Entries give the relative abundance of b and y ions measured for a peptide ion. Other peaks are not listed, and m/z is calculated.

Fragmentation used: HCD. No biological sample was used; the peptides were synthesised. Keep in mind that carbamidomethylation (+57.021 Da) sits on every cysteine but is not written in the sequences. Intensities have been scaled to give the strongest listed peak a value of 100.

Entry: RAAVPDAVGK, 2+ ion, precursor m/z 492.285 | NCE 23
147.113/23.8 (y1)
204.134/78.0 (y2)
303.203/12.3 (y3)
341.188/9.7 (b7²⁺)
374.240/51.4 (y4)
398.251/14.0 (b4)
586.320/17.4 (y6)
610.331/56.2 (b6)
681.368/51.0 (b7)
780.436/100.0 (b8)
837.458/36.0 (b9)

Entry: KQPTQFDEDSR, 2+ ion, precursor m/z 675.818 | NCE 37
175.119/9.6 (y1)
257.161/14.3 (b2)
262.151/100.0 (y2)
354.214/0.2 (b3)
377.178/9.7 (y3)
448.691/0.3 (y7²⁺)
499.215/0.6 (y8²⁺)
506.221/26.2 (y4)
547.741/3.2 (y9²⁺)
621.247/11.9 (y5)
768.316/17.7 (y6)
845.415/0.3 (b7)
896.374/10.5 (y7)
997.422/16.3 (y8)
1089.485/0.7 (b9)
1094.475/93.3 (y9)
1222.533/1.4 (y10)

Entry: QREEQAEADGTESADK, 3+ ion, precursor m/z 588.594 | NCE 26
147.113/2.7 (y1)
262.140/6.7 (y2)
272.130/4.6 (b4²⁺)
285.167/3.7 (b2)
325.653/1.3 (y6²⁺)
333.177/5.0 (y3)
336.159/37.3 (b5²⁺)
354.164/5.6 (y7²⁺)
371.678/41.7 (b6²⁺)
411.677/3.7 (y8²⁺)
414.210/3.1 (b3)
420.209/16.9 (y4)
436.199/57.4 (b7²⁺)
447.196/7.1 (y9²⁺)
471.717/20.2 (b8²⁺)
511.717/3.4 (y10²⁺)
529.231/13.4 (b9²⁺)
543.252/17.7 (b4)
547.236/3.2 (y11²⁺)
549.251/19.3 (y5)
557.742/3.9 (b10²⁺)
608.265/2.8 (b11²⁺)
650.299/18.2 (y6)
671.311/42.0 (b5)
707.321/72.3 (y7)
742.348/54.7 (b6)
818.358/0.9 (y15²⁺)
822.348/97.3 (y8)
871.390/36.9 (b7)
893.385/100.0 (y9)
942.428/8.8 (b8)
1022.427/25.5 (y10)
1057.454/4.2 (b9)
1093.464/11.9 (y11)

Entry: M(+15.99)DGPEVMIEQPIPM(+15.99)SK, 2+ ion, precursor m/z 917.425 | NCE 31
147.113/2.4 (y1)
234.145/3.5 (y2)
263.070/19.5 (b2)
320.091/4.6 (b3)
478.233/100.0 (y4)
546.186/4.9 (b5)
645.255/10.0 (b6)
688.370/31.1 (y6)
776.295/5.0 (b7)
945.471/19.6 (y8)
1058.555/14.3 (y9)
1189.596/21.3 (y10)
1514.759/4.1 (y13)

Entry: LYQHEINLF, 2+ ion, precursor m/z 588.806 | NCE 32
166.086/76.6 (y1)
277.155/7.6 (b2)
279.170/23.5 (y2)
336.161/2.7 (b5²⁺)
392.703/2.6 (b6²⁺)
405.213/6.4 (b3)
449.725/17.1 (b7²⁺)
506.267/3.9 (b8²⁺)
542.272/15.9 (b4)
671.315/65.7 (b5)
772.399/1.0 (y6)
784.399/43.0 (b6)
898.442/100.0 (b7)
900.457/4.2 (y7)
1011.526/17.9 (b8)
1063.521/1.2 (y8)

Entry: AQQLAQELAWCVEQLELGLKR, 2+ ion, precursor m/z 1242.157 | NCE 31
175.119/45.5 (y1)
200.103/44.7 (b2)
303.214/23.1 (y2)
328.162/100.0 (b3)
416.298/8.4 (y3)
441.246/68.5 (b4)
473.319/54.1 (y4)
512.283/55.7 (b5)
586.404/53.3 (y5)
640.341/29.7 (b6)
715.446/48.0 (y6)
769.384/59.9 (b7)
828.530/27.5 (y7)
857.969/2.9 (y14²⁺)
882.468/44.4 (b8)
922.490/5.0 (y15²⁺)
953.505/54.8 (b9)
956.589/36.8 (y8)
986.520/12.3 (y16²⁺)
1022.038/19.8 (y17²⁺)
1078.580/15.2 (y18²⁺)
1085.631/50.8 (y9)
1139.584/21.0 (b10)
1142.609/20.3 (y19²⁺)
1184.700/33.9 (y10)
1299.615/5.0 (b11)
1344.730/90.6 (y11)
1530.810/79.2 (y12)
1601.847/55.2 (y13)
1714.931/18.3 (y14)
1768.869/2.1 (b15)
1972.032/5.0 (y16)